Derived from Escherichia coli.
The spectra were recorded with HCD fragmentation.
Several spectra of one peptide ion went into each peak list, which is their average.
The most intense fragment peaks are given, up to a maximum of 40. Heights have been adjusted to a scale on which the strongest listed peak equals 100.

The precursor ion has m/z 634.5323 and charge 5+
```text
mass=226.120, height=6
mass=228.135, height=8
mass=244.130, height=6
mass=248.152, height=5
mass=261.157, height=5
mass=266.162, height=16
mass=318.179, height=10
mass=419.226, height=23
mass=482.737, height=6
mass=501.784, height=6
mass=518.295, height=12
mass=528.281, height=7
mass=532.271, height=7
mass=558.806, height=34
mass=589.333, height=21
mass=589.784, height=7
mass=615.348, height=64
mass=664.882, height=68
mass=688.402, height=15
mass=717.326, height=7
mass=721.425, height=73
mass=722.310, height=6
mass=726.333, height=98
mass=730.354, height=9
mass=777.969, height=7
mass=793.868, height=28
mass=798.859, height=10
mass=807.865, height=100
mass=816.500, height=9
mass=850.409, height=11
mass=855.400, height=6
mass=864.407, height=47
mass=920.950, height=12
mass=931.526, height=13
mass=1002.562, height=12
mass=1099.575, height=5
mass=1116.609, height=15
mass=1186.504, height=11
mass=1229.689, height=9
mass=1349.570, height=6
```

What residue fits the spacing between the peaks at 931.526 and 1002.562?
The match is alanine (A): gap 71.036, residue mass 71.037.

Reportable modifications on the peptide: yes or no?
No, none to report.

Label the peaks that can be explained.
y2 at 261.16 | y3 at 318.18 | y4 at 419.23 | y5 at 518.30 | y6 at 589.33 | y7 at 688.40 | y8 at 816.50 | y9 at 931.53 | y10 at 1002.56 | y10^2 at 501.78 | y11 at 1116.61 | y11^2 at 558.81 | y12 at 1229.69 | y12^2 at 615.35 | y13^2 at 664.88 | y14^2 at 721.43 | y15^2 at 777.97 | b2 at 266.16 | b6 at 730.35 | b8^2 at 482.74 | b9^2 at 532.27 | b10^2 at 589.78 | b13^2 at 726.33 | b14^2 at 807.87 | b15^2 at 864.41 | b16^2 at 920.95 | y11-NH3 at 1099.58 | b2-H2O at 248.15 | b13-H2O^2 at 717.33 | b14-H2O^2 at 798.86 | b15-H2O^2 at 855.40 | internal LN at 228.14 | internal DK at 244.13

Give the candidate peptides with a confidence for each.
HKAEYTPHVDTGDYIIVLNADKVAVTGNK (99%)